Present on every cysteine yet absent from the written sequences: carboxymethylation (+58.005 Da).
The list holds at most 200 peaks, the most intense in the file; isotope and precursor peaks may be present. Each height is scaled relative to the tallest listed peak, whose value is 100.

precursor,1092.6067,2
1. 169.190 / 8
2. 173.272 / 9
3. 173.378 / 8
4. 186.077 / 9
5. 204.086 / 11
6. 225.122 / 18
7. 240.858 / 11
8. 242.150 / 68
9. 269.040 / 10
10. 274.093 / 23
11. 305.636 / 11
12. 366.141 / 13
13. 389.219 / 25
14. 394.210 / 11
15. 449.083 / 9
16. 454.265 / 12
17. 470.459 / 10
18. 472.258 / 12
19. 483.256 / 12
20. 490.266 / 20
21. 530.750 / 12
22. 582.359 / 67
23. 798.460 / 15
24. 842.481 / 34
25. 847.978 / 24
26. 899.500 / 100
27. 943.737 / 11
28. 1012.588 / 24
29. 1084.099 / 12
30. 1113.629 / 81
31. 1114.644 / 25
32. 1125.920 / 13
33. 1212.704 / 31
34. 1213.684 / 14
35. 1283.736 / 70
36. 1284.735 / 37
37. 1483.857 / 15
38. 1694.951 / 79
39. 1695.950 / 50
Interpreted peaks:
m/z 225.122: b2-17
m/z 242.150: b2
m/z 389.219: b3
m/z 472.258: b4-18
m/z 483.256: int(PNSIA)
m/z 490.266: b4
m/z 582.359: y6
m/z 842.481: y8
m/z 847.978: y17^2
m/z 899.500: y9
m/z 1012.588: y10
m/z 1084.099: precursor-17^2
m/z 1113.629: y11
m/z 1212.704: y12
m/z 1283.736: y13
m/z 1284.735: y13 13C
m/z 1483.857: y15
m/z 1694.951: y17
m/z 1695.950: y17 13C
Leading candidate: LQFTPNSIAVTLGPYPPGLAK
ID confidence: 0.99
Molecular formula: C103H162N24O28 | Monoisotopic mass: 2183.1990 Da | Matched intensity: 76% | Backbone bonds with an ion: 11 of 20 | Observed mass: 2183.199 Da | Residues whose order the peaks leave open: L1-Q2, P5-N6, S7-I8, P14-Y15, P16-K21

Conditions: The sample was taken from Sus scrofa. Experimental condition: material: vocal fold; treatment: native (not decellularized). The proteins had been digested by trypsin. MS used: Orbitrap Fusion.